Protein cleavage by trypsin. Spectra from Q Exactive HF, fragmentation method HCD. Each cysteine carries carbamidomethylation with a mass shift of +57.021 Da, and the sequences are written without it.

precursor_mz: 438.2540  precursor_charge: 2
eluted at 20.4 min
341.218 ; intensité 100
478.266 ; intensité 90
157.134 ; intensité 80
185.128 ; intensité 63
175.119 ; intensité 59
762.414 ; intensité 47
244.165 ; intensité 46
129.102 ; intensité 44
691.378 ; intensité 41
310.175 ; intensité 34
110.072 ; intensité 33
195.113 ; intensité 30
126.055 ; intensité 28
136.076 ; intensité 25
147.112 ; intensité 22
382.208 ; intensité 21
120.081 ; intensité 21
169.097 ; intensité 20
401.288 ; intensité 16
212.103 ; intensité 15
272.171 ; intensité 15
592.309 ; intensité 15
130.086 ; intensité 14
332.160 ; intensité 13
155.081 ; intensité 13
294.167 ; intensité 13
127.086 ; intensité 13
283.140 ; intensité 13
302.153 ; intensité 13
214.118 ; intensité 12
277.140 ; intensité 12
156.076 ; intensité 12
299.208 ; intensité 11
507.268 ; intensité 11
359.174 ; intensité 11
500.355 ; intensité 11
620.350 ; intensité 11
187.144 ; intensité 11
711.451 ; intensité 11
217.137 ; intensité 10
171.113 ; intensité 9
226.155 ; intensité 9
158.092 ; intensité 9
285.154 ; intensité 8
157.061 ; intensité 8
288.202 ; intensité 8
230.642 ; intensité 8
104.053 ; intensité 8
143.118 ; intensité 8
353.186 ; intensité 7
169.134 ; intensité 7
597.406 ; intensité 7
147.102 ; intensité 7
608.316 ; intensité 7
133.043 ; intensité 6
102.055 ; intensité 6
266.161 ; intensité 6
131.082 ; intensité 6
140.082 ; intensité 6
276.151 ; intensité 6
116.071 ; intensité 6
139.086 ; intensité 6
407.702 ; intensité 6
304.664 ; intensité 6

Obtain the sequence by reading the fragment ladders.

Since the precursor at m/z 438.2540 has charge 2+, its neutral mass is 874.493 Da.

y series, read from the C-terminus, starting from water plus a proton (19.018):
y1 147.112: +128.094 = K
y2 310.175: +163.063 = Y
y4 478.266: +168.091 = a gap that could be A + P
y5 592.309: +114.043 = N
y6 691.378: +99.069 = V
y7 762.414: +71.036 = A
Interval from the last y ion to the full peptide (MH+): 113.09 = L/I

Combined: LAVN[168.091 Da]YK. These steps give only the mass of each gap. Mass does not tell L from I, so L stands for either.

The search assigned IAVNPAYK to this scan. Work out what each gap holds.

PA accounts for the 168.091 gap (calc. 168.090).
Peptide mass: 874.491 Da (calculated).

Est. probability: 0.99
Peak assignments: 147.11 = y1 +K, 310.18 = y2 +Y, 478.27 = y4 +PA, 592.31 = y5 +N, 691.38 = y6 +V, 762.41 = y7 +A, 185.13 = b2 +IA, 129.10 = y1-H2O, 130.09 = y1-NH3, 157.13 = a2, 283.14 = int(NPA), 285.15 = int(AVN), 332.16 = int(PAY), 382.21 = int(AVNP), 136.08 = Y immonium